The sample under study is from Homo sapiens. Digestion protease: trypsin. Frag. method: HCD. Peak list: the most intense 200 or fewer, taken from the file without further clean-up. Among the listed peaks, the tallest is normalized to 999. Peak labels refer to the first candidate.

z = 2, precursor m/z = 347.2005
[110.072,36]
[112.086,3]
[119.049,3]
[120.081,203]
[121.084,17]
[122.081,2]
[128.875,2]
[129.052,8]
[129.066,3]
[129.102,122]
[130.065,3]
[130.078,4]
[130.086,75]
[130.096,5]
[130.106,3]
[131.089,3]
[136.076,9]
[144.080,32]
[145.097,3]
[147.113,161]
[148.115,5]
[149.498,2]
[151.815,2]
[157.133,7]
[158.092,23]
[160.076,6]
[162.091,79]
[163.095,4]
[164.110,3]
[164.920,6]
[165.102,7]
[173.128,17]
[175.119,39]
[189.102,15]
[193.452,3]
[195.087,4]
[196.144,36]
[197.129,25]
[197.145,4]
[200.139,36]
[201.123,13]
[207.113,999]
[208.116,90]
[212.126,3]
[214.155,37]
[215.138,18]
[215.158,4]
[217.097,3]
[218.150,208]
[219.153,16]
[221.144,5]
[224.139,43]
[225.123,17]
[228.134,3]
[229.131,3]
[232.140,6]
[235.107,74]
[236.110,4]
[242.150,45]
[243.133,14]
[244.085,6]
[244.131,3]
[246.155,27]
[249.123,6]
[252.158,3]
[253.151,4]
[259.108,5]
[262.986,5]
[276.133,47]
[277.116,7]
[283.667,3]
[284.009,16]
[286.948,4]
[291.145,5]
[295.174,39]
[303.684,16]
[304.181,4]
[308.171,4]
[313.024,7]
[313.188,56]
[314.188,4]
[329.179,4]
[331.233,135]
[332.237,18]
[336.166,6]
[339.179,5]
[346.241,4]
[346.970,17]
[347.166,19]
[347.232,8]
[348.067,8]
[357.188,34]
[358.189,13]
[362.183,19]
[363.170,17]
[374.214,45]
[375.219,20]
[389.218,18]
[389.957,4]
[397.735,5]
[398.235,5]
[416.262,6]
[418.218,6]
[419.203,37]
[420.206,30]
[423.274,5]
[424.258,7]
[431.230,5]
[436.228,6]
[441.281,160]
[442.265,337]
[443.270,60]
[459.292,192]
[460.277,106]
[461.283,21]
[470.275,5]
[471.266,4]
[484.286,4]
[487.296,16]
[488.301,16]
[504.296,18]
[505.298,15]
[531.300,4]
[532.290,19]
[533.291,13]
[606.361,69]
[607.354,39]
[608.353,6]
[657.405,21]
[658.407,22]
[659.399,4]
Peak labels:
* 147.11 = y1
* 218.15 = y2
* 331.23 = y3
* 459.29 = y4
* 606.36 = y5
* 303.68 = y5(2+)
* 235.11 = b2
* 363.17 = b3
* 129.10 = y1-H2O
* 130.09 = y1-NH3
* 200.14 = y2-H2O
* 201.12 = y2-NH3
* 441.28 = y4-H2O
* 442.27 = y4-NH3
* 295.17 = y5-NH3(2+)
* 217.10 = b2-H2O
* 207.11 = a2
* 276.13 = internal FQ
* 313.19 = internal QLA
* 389.22 = internal FQL
* 120.08 = immonium F
* 121.08 = immonium F M+1
* 131.09 = y1-NH3 M+1
* 148.12 = y1 M+1
* 208.12 = a2 M+1
* 219.15 = y2 M+1
* 236.11 = b2 M+1
* 314.19 = internal QLA M+1
* 332.24 = y3 M+1
* 443.27 = y4-NH3 M+1
Plausible peptides:
1) SFQLAK (confidence 98%)
Modifications: none; Theoretical neutral mass: 692.3857 Da; Precursor error: +1.0 ppm; From protein: Rho GTPase-activating protein 19 (ARHGAP19, Q14CB8); Species: Homo sapiens; Measured neutral mass: 692.386 Da; Residues whose order the peaks leave open: none
Likely co-fragmented peptide: QLHGLLQAR/3 at m/z 345.87, with y1 175.12, b2 242.15, y2 246.16, y3 374.21, b4 436.23, y4 487.30, y6 657.41